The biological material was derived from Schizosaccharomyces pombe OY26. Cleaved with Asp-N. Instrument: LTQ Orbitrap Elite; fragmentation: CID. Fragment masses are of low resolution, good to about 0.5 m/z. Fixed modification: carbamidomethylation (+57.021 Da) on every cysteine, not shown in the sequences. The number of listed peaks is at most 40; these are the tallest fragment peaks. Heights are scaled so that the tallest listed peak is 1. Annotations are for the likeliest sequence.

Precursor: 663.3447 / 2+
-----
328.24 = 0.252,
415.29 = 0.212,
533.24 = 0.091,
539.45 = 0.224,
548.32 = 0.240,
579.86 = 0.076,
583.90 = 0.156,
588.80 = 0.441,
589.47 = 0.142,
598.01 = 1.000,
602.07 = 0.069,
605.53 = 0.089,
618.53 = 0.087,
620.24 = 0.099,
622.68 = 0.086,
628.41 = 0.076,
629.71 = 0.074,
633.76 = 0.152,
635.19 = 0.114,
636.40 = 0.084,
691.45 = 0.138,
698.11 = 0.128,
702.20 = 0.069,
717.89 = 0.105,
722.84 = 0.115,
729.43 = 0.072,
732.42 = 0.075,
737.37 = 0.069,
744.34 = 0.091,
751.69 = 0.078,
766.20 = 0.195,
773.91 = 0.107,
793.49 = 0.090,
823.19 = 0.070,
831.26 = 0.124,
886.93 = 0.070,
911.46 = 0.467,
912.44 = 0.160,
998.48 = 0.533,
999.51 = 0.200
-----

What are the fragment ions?
y(3) 328.24 | y(4) 415.29 | y(6) 635.19 | y(8) 793.49 | b(5) 533.24 | b(6) 620.24 | b(7) 691.45 | b(9) 911.46 | b(10) 998.48 | b(11) 2+ 548.32 | b(12) 2+ 598.01 | b(9) iso1 912.44 | b(10) iso1 999.51

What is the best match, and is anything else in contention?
{"HPGQISAGYSPVL": "firm, 99%"}

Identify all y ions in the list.
y3, y4, y6 and y8.